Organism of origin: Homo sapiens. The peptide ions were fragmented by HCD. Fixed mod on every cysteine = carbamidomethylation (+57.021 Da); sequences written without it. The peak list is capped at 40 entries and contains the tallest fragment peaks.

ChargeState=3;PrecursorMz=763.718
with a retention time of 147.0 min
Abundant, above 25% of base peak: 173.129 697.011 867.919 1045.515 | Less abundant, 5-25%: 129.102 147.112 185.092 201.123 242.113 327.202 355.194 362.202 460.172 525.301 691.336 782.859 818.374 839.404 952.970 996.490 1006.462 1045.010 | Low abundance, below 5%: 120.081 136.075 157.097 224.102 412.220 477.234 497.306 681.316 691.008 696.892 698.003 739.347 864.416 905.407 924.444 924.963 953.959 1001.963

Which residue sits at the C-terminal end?
K, that is, lysine.

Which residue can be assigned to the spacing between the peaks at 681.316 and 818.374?
The difference is 137.058, which corresponds to histidine (H), residue mass 137.059.

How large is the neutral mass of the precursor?
Using (m/z − 1.00728) × 3, the mass is 2288.132 Da.

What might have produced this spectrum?
SLPSGLGLSETQITSHGFDNTK
Probability: 99%

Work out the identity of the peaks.
120.081 (imm(F)), 129.102 (y1-H2O+), 147.112 (y1+), 157.097 (internal-PS-CO), 173.129 (a2+), 185.092 (internal-PS), 201.123 (b2+), 224.102 (internal-PSG-H2O), 242.113 (internal-PSG), 355.194 (internal-LPSG), 362.202 (y3+), 412.220 (internal-PSGLG), 477.234 (y4+), 525.301 (internal-PSGLGL), 681.316 (y6+), 697.011 (y20+++), 739.347 (y13++), 782.859 (y14++), 818.374 (y7+), 839.404 (y15++), 867.919 (y16++), 905.407 (y8+), 924.444 (y17++), 952.970 (y18++), 996.490 (y19++), 1006.462 (y9+), 1045.010 (y20++), 1045.515 (y20++ 13C)